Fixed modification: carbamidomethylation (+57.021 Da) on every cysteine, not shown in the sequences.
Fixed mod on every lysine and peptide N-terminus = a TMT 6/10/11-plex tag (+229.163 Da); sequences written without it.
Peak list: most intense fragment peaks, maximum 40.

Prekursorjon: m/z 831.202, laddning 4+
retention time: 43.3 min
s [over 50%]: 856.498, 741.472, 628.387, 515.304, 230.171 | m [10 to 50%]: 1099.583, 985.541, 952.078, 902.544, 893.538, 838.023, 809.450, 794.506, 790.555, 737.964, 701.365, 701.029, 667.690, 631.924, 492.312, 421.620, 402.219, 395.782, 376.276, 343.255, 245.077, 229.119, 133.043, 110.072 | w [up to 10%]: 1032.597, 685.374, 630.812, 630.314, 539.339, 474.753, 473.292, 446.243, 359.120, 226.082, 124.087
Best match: GDILLDENCCVESLPDKDGKK
Conf.: firm
Modifications: only the fixed ones
Calculated monoisotopic mass: 3320.7768 Da
Source protein: Switch-associated protein 70 (Swap70, Q6A028)
Taxon: Mus musculus
Measured neutral mass: 3320.779 Da
Peak assignments: 376.276 is y1, 790.555 is y3, 395.782 is y3^2, 631.924 is y5^2, 421.620 is y5^3, 737.964 is y7^2, 492.312 is y7^3, 794.506 is y8^2, 838.023 is y9^2, 902.544 is y10^2, 952.078 is y11^2, 402.219 is b2, 515.304 is b3, 628.387 is b4, 741.472 is b5, 856.498 is b6, 985.541 is b7, 1099.583 is b8, 893.538 is y10-H2O^2, 229.119 is internal-DI, 245.077 is internal-DE, 359.120 is internal-DEN, 473.292 is internal-DK, 685.374 is internal-PDKD, 133.043 is imm C(cam), 230.171 is intact tag

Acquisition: Sample organism: Mus musculus. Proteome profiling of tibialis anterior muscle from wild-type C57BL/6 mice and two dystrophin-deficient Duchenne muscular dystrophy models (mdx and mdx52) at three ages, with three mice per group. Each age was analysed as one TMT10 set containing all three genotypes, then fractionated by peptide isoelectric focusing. Sample details: strain: C57BL/6 background; material: tibialis anterior muscle; health: mixed: healthy and Duchenne muscular dystrophy models; time: 80 weeks of age; multiplexed genotypes: wild type, mdx, mdx52 (3 mice each); fraction: IEF fraction 32. Digested with trypsin. Instrument and fragmentation method: Q Exactive, HCD.